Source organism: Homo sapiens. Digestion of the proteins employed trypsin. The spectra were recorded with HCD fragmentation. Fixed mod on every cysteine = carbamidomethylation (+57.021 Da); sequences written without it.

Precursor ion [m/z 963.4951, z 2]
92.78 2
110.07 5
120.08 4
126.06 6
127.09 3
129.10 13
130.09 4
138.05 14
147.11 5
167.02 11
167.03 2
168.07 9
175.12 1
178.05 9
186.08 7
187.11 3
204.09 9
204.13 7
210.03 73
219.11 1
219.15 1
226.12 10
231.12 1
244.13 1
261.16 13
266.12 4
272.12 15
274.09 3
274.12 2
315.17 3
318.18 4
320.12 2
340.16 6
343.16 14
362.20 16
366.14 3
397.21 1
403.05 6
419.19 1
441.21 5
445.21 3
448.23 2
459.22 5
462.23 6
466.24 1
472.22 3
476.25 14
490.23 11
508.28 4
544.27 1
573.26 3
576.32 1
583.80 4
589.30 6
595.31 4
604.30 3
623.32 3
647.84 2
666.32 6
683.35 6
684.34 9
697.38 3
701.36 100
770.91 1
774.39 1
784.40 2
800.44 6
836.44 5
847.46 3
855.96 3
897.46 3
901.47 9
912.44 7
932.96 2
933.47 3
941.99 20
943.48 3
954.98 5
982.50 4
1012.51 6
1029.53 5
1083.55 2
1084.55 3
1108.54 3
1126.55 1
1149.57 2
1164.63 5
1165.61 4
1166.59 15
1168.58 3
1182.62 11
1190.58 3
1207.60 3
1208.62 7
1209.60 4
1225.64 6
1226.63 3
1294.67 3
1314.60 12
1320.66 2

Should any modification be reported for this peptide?
Yes. Mods: carbamylation on K7.

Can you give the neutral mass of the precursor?
A neutral mass of 1924.976 Da follows from (m/z − 1.00728) × 2.

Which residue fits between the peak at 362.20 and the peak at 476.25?
The match is asparagine (N): gap 114.05, residue mass 114.04.

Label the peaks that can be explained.
147.11 (y(1) +K) | 204.13 (y(2) +G) | 261.16 (y(3) +G) | 362.20 (y(4) +T) | 476.25 (y(5) +N) | 604.30 (y(6) +Q) | 701.36 (y(7) +P) | 901.47 (y(9) +TV) | 1029.53 (y(10) +Q) | 1166.59 (y(11) +H) | 583.80 (y(11)²⁺) | 272.12 (b(3) +GDV) | 343.16 (b(4) +A) | 490.23 (b(5) +F) | 589.30 (b(6) +V) | 897.46 (b(8) +K[Carbamyl]H) | 1225.64 (b(11) +QTV) | 129.10 (y(1)-H2O) | 130.09 (y(1)-NH3) | 187.11 (y(2)-NH3) | 459.22 (y(5)-NH3) | 683.35 (y(7)-H2O) | 684.34 (y(7)-NH3) | 1012.51 (y(10)-NH3) | 1149.57 (y(11)-NH3) | 1320.66 (y(12)-NH3) | 472.22 (b(5)-H2O) | 1108.54 (b(10)-H2O) | 774.39 (b(14)-NH3²⁺) | 244.13 (a(3)) | 315.17 (a(4)) | 462.23 (a(5)) | 954.98 (parent-NH3²⁺) | 219.11 (internal AF) | 226.12 (internal PQ) | 266.12 (internal HQ) | 318.18 (internal VAF) | 340.16 (internal PQN) | 441.21 (internal PQNT) | 110.07 (imm. H) | 120.08 (imm. F)

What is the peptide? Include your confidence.
GDVAFVK[Carbamyl]HQTVPQNTGGK
Match probability: 0.98

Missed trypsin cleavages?
None.